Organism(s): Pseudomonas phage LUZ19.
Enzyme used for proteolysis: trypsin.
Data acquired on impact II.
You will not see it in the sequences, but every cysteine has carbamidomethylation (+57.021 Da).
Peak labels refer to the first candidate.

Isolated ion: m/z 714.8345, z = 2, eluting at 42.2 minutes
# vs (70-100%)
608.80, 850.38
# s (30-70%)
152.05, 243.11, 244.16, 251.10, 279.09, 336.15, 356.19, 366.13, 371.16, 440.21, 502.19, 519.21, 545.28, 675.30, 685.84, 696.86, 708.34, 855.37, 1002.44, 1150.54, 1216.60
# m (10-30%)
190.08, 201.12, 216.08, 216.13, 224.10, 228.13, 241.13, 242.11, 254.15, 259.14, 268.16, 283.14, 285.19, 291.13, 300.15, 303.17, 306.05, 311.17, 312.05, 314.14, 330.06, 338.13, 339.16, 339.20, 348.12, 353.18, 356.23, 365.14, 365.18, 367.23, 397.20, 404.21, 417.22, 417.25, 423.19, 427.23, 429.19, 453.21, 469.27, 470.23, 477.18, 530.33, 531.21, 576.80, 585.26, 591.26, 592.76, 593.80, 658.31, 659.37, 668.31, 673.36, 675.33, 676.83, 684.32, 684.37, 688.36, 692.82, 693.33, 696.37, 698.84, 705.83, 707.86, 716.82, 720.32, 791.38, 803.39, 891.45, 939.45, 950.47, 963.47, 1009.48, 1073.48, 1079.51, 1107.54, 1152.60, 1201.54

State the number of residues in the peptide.
The peptide has 12 residues.

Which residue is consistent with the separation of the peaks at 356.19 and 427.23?
The residue matching the gap of 71.04 is alanine (A), residue mass 71.04.

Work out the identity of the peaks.
* 303.17 = y2
* 417.22 = y3
* 545.28 = y5
* 708.34 = y6
* 855.37 = y7
* 1002.44 = y8
* 1073.48 = y9
* 1201.54 = y10
* 228.13 = b2
* 356.19 = b3
* 427.23 = b4
* 791.38 = y7-CH4SO
* 1009.48 = y9-CH4SO
* 592.76 = y10-NH3++
* 339.16 = b3-NH3
* 705.83 = parent-H2O++

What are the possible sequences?
1. LNQAFM(ox)YGANQR, 99%

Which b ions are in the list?
b2, b3 and b4.

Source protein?
Head-tail connector protein (gp30, A9J7B4), residues 340 to 351.